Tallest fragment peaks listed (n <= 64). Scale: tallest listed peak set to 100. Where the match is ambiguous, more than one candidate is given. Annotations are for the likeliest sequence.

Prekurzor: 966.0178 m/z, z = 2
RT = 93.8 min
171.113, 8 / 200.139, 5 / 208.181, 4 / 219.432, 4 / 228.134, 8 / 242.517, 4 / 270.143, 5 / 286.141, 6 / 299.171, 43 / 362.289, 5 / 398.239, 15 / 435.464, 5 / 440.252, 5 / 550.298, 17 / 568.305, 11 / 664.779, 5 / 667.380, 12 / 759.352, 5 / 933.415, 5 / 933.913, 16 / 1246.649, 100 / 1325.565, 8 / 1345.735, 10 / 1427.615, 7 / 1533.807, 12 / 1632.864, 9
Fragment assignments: 1246.649 [y_12], 1533.807 [y_15], 1632.864 [y_16], 171.113 [b_2], 299.171 [b_3], 398.239 [b_4], 568.305 [b_6-18], 667.380 [b_7-18], 200.139 [int VQ-28], 228.134 [int VQ], 270.143 [int PTA]
Peptide matches:
  AVQVSTVPTAETSATIEVK 90%
Modifications: none
Calculated mass: 1930.0259 Da
Share of listed intensity explained: 68%
Bonds covered: 4 of 18
Order taken from the database: A1-V2, S5-V7, P8-K19

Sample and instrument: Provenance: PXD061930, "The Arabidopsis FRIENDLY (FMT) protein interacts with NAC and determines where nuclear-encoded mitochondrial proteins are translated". Source species: Arabidopsis thaliana. Proteins were digested with trypsin. Spectra from Q Exactive Plus.